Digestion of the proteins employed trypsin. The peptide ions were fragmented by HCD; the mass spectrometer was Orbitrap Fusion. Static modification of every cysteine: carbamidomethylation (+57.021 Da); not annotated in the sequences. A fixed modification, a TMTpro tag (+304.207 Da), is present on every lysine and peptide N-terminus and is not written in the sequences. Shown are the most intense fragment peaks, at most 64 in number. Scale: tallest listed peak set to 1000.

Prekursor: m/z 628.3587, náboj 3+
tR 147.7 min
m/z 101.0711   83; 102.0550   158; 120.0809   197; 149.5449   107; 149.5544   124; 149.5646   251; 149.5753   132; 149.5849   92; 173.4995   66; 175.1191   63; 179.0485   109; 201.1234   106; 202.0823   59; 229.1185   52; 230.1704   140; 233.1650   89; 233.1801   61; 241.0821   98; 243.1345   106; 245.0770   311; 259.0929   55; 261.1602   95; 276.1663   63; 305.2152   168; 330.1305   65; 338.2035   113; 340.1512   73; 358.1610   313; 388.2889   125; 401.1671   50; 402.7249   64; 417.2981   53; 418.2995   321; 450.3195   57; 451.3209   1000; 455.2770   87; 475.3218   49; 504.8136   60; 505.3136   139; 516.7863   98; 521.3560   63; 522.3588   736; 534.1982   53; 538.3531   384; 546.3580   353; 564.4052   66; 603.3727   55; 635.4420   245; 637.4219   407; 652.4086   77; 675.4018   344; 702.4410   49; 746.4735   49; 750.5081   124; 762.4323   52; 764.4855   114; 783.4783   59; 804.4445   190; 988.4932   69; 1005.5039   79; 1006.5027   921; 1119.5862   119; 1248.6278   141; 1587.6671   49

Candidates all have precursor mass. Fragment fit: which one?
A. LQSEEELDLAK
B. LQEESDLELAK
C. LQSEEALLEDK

(B)
Matching b and y ions: 7 for A, 11 for B and 4 for C.

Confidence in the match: secure
Peak assignments: 451.3209 y1, 522.3588 y2, 635.4420 y3, 764.4855 y4, 418.2995 b1, 546.3580 b2, 675.4018 b3, 804.4445 b4, 1006.5027 b6, 1119.5862 b7, 1248.6278 b8, 746.4735 y4-H2O, 988.4932 b6-H2O, 201.1234 internal-DL-CO, 229.1185 internal-DL, 241.0821 internal-EE-H2O, 243.1345 internal-LE, 259.0929 internal-EE, 340.1512 internal-DLE-H2O, 358.1610 internal-DLE, 101.0711 Q immonium, 102.0550 E immonium, 305.2152 tag ion